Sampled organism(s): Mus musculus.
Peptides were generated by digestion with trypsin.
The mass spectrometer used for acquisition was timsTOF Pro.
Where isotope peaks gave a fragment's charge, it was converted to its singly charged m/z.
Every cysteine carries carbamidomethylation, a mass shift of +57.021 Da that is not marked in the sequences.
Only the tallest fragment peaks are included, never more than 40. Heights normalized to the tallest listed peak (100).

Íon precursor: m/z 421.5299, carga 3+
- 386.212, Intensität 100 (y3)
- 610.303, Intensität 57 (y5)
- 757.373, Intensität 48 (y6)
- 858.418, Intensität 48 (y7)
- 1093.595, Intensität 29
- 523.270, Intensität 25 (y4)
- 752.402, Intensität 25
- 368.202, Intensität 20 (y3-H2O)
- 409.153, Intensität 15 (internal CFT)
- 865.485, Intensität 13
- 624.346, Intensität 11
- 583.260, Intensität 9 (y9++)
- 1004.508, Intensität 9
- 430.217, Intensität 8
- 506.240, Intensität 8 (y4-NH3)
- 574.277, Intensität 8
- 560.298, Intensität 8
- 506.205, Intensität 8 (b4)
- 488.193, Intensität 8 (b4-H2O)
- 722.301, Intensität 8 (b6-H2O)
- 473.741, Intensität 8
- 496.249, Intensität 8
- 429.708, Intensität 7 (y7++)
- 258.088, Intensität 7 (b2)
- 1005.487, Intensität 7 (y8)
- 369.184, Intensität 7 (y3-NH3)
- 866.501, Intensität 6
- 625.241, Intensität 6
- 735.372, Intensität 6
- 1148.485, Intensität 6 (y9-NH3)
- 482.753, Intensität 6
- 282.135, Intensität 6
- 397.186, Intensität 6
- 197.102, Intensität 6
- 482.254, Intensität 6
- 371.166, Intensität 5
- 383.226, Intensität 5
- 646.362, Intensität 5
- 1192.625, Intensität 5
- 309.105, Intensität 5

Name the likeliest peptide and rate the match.
PCFTFSHPNR, probability 99%

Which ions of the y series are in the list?
y3, y4, y5, y6, y7, y8 and y9.

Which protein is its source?
Protein arginine N-methyltransferase 5 (Prmt5, Q8CIG8), residues 517 to 526.

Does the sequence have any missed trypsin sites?
Count: 0.